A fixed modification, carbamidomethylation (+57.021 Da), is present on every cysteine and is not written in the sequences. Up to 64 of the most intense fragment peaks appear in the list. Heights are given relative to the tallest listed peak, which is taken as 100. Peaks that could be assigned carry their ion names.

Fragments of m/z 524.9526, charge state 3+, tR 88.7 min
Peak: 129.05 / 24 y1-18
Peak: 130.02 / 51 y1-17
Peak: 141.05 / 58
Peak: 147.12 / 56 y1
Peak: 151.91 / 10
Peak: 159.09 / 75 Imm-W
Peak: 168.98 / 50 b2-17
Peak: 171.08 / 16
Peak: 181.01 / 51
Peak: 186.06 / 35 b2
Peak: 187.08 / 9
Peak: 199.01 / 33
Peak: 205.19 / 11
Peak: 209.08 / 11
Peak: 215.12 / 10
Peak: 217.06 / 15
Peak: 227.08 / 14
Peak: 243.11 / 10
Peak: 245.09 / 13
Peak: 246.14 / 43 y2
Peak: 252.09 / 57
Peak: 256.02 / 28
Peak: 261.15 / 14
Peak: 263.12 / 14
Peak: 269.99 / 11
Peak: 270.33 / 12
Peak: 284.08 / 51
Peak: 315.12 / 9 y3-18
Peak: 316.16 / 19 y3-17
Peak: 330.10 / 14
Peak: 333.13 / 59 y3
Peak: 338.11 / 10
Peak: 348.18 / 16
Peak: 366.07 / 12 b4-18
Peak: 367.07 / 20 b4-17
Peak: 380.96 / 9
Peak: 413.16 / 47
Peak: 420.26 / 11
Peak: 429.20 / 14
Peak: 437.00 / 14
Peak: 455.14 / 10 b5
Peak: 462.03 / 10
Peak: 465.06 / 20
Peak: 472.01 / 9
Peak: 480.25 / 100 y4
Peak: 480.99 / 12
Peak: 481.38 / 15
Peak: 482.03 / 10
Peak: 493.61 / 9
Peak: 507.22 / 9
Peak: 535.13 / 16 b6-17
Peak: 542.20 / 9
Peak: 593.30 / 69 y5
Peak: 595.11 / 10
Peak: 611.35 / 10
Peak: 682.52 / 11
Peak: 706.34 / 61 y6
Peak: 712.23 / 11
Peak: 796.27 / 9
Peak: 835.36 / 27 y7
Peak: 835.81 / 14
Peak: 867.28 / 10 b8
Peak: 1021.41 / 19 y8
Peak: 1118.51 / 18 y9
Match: ANPTAPWELIFSVK, probability 99%
Mods: none; Molecular formula: C75H113N17O20; Monoisotopic mass: 1571.8348 Da; Precursor mass error: +0.8 ppm; Matched intensity: 51%; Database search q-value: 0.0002; Observed mass: 1571.836 Da; Order taken from the database: A1-N2, P3-A5

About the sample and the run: The proteins underwent trypsin digestion. The method of fragmentation was HCD. MS2 resolution: low (0.5 m/z tolerance).